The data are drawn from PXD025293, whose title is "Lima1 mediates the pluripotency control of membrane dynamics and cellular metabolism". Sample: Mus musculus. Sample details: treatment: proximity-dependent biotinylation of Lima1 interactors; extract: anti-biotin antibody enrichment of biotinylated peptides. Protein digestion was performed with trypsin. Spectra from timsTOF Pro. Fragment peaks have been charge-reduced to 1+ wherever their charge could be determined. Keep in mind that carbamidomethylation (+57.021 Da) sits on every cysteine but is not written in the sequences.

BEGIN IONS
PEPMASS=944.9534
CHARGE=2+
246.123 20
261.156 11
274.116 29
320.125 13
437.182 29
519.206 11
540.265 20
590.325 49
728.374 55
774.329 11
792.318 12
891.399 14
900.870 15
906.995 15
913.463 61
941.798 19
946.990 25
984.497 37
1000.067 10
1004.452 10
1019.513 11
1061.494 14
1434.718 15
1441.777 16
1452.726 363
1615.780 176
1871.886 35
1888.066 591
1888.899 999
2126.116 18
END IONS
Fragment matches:
m/z 246.123: a(2)
m/z 274.116: b(2)
m/z 437.182: b(3)
m/z 519.206: internal-YPEE
m/z 540.265: internal-PEELA
m/z 590.325: y(5)
m/z 792.318: b(6)
m/z 913.463: y(7)
m/z 984.497: y(8)
m/z 1434.718: y(12)-18
m/z 1452.726: y(12)
m/z 1615.780: y(13)
m/z 1888.899: precursor
Hits:
#1 SWYPEELAWHTNLSR	0.90
Theoretical neutral mass: 1887.8904 Da
Precursor error: +1.0 ppm
Intensity explained: 67%
Bonds covered: 6 of 14
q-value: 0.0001
Protein's organism: Mus musculus
Precursor neutral mass: 1887.892 Da
Specificity: one end was not made by the enzyme
Residues whose order the peaks leave open: S1-W2, P4-E6, W9-H10, T11-R15